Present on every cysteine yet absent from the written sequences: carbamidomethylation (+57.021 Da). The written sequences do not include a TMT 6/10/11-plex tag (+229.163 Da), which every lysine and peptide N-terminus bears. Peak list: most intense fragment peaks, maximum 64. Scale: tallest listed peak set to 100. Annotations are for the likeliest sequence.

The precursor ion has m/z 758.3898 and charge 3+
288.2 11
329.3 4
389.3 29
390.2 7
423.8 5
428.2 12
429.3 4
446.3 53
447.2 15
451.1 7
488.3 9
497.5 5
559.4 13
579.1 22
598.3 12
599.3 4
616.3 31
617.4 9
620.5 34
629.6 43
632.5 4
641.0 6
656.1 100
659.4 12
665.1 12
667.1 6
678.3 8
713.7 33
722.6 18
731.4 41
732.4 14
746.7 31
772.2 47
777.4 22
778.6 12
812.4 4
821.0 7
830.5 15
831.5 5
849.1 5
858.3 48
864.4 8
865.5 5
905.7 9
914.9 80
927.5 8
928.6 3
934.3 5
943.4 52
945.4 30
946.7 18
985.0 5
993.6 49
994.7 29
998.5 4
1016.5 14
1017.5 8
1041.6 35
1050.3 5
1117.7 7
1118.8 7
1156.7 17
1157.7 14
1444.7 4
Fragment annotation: [(288.2, "y2 +IR"), (389.3, "y3 +T"), (446.3, "y4 +G"), (559.4, "y5 +L"), (616.3, "y6 +G"), (731.4, "y7 +D"), (830.5, "y8 +V"), (945.4, "y9 +D"), (1016.5, "y10 +A"), (1117.7, "y11 +T"), (641.0, "y12^2 +Y"), (329.3, "b1 +V"), (678.3, "b4 +SFD"), (777.4, "b5 +V"), (864.4, "b6 +S"), (1156.7, "b8 +EY"), (629.6, "b9^2 +T"), (665.1, "b10^2 +A"), (722.6, "b11^2 +D"), (772.2, "b12^2 +V"), (858.3, "b14^2 +DG"), (914.9, "b15^2 +L"), (943.4, "b16^2 +G"), (993.6, "b17^2 +T"), (1050.3, "b18^2 +I"), (428.2, "y4-H2O"), (598.3, "y6-H2O"), (812.4, "y8-H2O"), (927.5, "y9-H2O"), (998.5, "y10-H2O"), (620.5, "b9-H2O^2"), (656.1, "b10-H2O^2"), (713.7, "b11-H2O^2"), (849.1, "b14-H2O^2"), (390.2, "y3 iso1"), (447.2, "y4 iso1"), (617.4, "y6 iso1"), (732.4, "y7 iso1"), (778.6, "b5 iso1"), (831.5, "y8 iso1"), (865.5, "b6 iso1"), (928.6, "y9-H2O iso1"), (1017.5, "y10 iso1"), (1157.7, "b8 iso1")]
Candidate: VSFDVSEYTADVDGLGTIR - 99%
PTMs: only the fixed ones | Theoretical neutral mass: 2272.1426 Da | Cleavages seen: 16 of 18 | Source protein: GDP-mannose 4,6-dehydratase (PAPYR_3351, A0ABQ8US38) | Location: 108-126 | Taxon: Paratrimastix pyriformis | Residues the ladder does not order: S2-D4

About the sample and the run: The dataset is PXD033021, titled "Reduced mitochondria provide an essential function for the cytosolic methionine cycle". Species of origin: Paratrimastix pyriformis. Protease for the digest: trypsin. The peptide ions were fragmented by CID; the mass spectrometer was Orbitrap Fusion. The fragment scans are low resolution (about ±0.5 m/z).